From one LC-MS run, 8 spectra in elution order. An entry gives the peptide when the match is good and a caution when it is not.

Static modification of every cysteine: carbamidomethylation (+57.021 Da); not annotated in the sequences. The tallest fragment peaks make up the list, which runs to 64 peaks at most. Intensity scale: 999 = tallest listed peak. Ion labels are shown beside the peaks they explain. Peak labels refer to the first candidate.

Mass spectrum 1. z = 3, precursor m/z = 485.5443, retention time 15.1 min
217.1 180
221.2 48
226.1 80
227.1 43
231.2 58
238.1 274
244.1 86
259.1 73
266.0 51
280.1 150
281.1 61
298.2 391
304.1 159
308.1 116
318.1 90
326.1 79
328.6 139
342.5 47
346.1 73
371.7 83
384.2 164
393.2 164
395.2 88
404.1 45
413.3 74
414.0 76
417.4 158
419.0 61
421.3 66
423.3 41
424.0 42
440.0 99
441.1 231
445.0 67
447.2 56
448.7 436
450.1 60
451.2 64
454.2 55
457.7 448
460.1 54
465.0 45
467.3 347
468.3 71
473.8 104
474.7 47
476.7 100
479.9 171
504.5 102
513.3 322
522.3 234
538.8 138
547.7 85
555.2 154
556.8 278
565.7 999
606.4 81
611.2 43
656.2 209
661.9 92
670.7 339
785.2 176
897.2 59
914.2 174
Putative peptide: no confident match

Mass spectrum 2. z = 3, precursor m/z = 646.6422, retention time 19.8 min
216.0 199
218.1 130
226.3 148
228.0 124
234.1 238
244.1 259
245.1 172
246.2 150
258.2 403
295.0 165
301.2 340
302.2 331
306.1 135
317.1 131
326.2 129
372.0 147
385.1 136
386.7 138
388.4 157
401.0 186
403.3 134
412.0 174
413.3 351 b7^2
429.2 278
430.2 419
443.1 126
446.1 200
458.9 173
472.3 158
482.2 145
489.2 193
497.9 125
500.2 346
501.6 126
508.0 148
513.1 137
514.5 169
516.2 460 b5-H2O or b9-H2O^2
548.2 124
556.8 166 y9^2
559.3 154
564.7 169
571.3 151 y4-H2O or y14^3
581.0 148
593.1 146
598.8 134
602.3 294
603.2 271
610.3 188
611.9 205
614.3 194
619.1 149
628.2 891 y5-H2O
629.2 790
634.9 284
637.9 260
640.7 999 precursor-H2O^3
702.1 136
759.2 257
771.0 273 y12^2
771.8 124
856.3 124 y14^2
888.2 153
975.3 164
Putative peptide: EPAVHYQHSEIGHNYR selected as M+1
Est. probability: 0.98
Chemical formula: C85H121N27O26 | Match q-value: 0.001 | Protein: Putative pyridoxal phosphate-dependent aminotransferase EpsN (epsN, Q795J3) | Taxon: Bacillus subtilis

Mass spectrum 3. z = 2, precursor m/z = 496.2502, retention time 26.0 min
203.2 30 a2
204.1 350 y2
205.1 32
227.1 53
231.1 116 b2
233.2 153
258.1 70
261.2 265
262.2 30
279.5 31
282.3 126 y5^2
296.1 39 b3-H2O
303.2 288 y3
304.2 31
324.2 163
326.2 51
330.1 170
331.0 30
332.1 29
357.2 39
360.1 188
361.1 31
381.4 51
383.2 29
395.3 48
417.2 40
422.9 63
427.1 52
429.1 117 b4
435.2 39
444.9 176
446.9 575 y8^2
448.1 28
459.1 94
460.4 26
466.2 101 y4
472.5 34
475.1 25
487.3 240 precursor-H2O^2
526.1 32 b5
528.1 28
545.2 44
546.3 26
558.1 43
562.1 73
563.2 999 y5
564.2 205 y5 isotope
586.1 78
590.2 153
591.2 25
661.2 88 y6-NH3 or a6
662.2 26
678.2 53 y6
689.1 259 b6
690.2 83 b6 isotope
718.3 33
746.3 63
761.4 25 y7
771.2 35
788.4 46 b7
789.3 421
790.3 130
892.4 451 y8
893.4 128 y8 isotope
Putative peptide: VMT[-18.0106]DPYVGK
Est. probability: 0.85
Competing matches: something unlisted (0.15)
Chemical formula: C45H70N10O13S | Error: +1.4 ppm | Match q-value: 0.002 | Protein: Elongation factor G (fusA, P80868) | Taxon: Bacillus subtilis

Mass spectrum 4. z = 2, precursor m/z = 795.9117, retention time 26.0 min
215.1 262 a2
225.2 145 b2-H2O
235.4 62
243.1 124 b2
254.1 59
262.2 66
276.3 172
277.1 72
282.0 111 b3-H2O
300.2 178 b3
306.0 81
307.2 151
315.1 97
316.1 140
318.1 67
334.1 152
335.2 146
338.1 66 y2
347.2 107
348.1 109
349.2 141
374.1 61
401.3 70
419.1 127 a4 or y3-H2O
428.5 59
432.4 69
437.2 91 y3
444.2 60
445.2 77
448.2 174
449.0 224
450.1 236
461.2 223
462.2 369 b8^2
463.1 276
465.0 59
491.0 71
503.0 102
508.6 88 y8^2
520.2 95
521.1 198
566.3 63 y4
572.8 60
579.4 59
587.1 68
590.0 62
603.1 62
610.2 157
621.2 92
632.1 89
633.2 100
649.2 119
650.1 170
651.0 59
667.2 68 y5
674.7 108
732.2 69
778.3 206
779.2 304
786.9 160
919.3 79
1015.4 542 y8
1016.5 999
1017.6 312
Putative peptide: EIGFKPNHTEVYR selected as M+1
Est. probability: 0.85
Competing matches: EIGFKPN[+0.9840]HTEVYR (0.10)
A deamidated peptide is hard to tell from a heavier isotope of the unmodified one.
Chemical formula: C72H108N20O21 | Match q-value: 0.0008 | Protein: Replication termination protein (rtp, P0CI76) | Taxon: Bacillus subtilis

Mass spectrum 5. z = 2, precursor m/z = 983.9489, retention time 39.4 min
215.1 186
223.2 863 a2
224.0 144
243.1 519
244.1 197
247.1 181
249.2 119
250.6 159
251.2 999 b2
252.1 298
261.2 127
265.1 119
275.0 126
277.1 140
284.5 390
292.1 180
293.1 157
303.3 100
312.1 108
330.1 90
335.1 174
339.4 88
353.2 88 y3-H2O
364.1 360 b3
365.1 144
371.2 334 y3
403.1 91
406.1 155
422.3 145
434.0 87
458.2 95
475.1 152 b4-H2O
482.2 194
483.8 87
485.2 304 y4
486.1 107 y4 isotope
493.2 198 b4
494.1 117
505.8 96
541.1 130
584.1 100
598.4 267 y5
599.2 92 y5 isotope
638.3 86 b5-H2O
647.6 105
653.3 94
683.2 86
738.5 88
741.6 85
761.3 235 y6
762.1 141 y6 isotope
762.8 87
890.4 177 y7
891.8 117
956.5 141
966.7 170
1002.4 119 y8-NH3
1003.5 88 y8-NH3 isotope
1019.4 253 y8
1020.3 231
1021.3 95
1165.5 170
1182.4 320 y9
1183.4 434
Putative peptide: SYLEYQYEEYLNSHK selected as M+1
Est. probability: 0.99
Chemical formula: C90H124N20O30 | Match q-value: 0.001 | Protein: Penicillin-binding protein H (pbpH, Q796K8) | Taxon: Bacillus subtilis

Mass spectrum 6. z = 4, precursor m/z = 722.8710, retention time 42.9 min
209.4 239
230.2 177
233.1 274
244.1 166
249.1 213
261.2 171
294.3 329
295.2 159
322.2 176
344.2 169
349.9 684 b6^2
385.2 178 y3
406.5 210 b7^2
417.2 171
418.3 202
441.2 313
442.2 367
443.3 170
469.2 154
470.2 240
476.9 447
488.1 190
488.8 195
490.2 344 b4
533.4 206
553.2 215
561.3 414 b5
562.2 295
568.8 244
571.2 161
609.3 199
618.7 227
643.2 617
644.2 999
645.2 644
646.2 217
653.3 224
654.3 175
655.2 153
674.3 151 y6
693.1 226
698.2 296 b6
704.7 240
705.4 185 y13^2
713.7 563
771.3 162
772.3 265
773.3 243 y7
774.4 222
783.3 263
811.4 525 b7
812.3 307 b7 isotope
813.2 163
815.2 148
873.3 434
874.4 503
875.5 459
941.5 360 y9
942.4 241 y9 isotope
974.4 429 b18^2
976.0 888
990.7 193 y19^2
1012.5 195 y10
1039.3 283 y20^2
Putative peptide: RAFDAHLPPGSEAEFHLAPAVFAAHTK selected as M+1
Est. probability: 0.99
Chemical formula: C133H195N37O36 | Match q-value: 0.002 | Protein: N-acetyl-S-alkylcysteine monooxygenase (cmoO, O34846) | Taxon: Bacillus subtilis

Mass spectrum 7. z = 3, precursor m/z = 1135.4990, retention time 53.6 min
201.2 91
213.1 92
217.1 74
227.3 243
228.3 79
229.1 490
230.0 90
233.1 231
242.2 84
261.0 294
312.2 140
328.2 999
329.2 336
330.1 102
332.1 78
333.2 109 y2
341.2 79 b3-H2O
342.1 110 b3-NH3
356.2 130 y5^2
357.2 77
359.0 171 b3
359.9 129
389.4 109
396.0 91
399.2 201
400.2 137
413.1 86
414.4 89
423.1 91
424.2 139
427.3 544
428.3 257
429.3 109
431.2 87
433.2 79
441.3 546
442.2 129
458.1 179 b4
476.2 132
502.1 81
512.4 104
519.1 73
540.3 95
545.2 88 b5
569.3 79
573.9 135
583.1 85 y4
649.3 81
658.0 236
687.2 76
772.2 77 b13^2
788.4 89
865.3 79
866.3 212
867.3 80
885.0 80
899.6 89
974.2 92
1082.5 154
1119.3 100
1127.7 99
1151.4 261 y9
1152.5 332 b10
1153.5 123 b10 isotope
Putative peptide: NEN[+0.9840]VSNPMQHYDLSEAPYYPDDLQSYWK
Est. probability: 0.55
Competing matches: N[+0.9840]ENVSNPMQHYDLSEAPYYPDDLQSYWK (0.35); something unlisted (0.10)
Same sequence; the site is what is uncertain.
Protein: Uncharacterized protein YxbC (yxbC, P46327) | Taxon: Bacillus subtilis

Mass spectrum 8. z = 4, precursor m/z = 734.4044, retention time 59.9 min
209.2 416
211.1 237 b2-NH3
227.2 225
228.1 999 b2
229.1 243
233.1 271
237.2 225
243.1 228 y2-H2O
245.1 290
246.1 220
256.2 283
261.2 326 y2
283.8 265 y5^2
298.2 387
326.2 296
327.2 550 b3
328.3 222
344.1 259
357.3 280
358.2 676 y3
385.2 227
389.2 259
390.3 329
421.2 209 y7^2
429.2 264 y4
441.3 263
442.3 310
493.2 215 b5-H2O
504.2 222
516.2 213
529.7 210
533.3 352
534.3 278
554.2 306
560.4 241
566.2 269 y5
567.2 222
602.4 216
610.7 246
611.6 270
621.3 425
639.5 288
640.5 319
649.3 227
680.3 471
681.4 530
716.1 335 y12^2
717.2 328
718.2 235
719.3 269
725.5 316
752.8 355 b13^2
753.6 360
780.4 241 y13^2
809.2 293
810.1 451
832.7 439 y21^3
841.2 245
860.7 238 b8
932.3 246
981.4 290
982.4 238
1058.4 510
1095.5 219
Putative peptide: LNVLAHVLGK[+70.0419]PYEIIFSEFQHAPNK
Est. probability: 0.75
Competing matches: something unlisted (0.25)

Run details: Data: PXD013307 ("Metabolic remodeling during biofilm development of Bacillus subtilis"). Sample: Bacillus subtilis subsp. subtilis NCIB 3610 = ATCC 6051 = DSM 10. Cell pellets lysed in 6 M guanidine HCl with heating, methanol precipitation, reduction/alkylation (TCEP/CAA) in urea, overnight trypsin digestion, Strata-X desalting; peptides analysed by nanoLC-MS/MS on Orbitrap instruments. Sample conditions: strain: NCIB 3610; material: pellicle biofilm cells; time: 32 h. The proteins had been digested by trypsin. Fragmented using HCD. Fragment masses are of low resolution, good to about 0.5 m/z.